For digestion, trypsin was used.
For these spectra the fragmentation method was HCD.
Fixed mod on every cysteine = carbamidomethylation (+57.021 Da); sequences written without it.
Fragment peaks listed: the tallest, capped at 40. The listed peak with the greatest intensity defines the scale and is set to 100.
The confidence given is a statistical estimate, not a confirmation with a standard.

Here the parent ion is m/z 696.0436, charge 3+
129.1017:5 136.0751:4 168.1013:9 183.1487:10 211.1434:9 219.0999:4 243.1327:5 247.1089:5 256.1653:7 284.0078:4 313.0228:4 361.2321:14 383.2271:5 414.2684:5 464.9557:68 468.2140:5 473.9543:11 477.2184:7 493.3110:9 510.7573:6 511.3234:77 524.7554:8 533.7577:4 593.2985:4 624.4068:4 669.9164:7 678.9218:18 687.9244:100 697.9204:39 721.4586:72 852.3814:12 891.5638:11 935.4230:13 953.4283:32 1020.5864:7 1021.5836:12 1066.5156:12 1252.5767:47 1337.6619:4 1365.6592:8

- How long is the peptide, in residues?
  20 residues long.

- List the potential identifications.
  [Gln->pyro-Glu]-QLRPDSGDTLEGLPLPPGLK, confident

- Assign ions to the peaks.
  511.3234 -> y5; 721.4586 -> y7; 1252.5767 -> b12; 953.4283 -> b9; 361.2321 -> y7++; 935.4230 -> b9-H2O; 1066.5156 -> b10; 852.3814 -> b8; 891.5638 -> y9; 183.1487 -> internal LP-CO; 211.1434 -> internal LP; 524.7554 -> b10-H2O++; 1365.6592 -> b13; 477.2184 -> b9++; 256.1653 -> y5++; 243.1327 -> internal LE; 414.2684 -> y4; 129.1017 -> y1-H2O; 468.2140 -> b9-H2O++; 533.7577 -> b10++; 593.2985 -> b5; 1337.6619 -> a13; 624.4068 -> y6

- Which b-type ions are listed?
  b5, b8, b9, b10, b12 and b13.

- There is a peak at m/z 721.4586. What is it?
  m/z 721.4586, ion y7, the last 7 residues (PLPPGLK), charge 1+.

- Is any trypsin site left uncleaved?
  No missed sites.